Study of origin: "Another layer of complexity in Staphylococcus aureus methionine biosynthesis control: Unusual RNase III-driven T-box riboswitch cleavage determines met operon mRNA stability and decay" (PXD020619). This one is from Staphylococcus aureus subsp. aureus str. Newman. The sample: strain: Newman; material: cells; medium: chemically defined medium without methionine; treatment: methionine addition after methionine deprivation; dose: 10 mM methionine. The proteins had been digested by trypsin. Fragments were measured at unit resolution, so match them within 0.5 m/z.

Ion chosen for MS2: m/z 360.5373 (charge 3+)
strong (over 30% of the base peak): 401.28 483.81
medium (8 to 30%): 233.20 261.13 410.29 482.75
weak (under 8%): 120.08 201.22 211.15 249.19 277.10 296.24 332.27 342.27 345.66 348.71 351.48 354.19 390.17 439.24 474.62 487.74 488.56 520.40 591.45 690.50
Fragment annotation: {"y4": 520.40, "y5": 591.45, "y5 2+": 296.24, "y6": 690.50, "y7 2+": 410.29, "y8 2+": 483.81, "b3": 390.17, "y7-H2O 2+": 401.28, "a2": 233.20, "b2 or y4 2+": 261.13, "imm F": 120.08}
First choice: IFEVAEHVK(+8.01) (high)
PTMs: a heavy SILAC label on K9
Formula: C44[13C]6H78N10[15N]2O14
Intensity explained: 80%
Bonds covered: 5 of 8
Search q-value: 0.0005
From protein: Nicotinate phosphoribosyltransferase (nadC, A0A0H3K9A0)
Protein positions: 474-482
Protein's organism: Staphylococcus aureus
Measured neutral mass: 1078.590 Da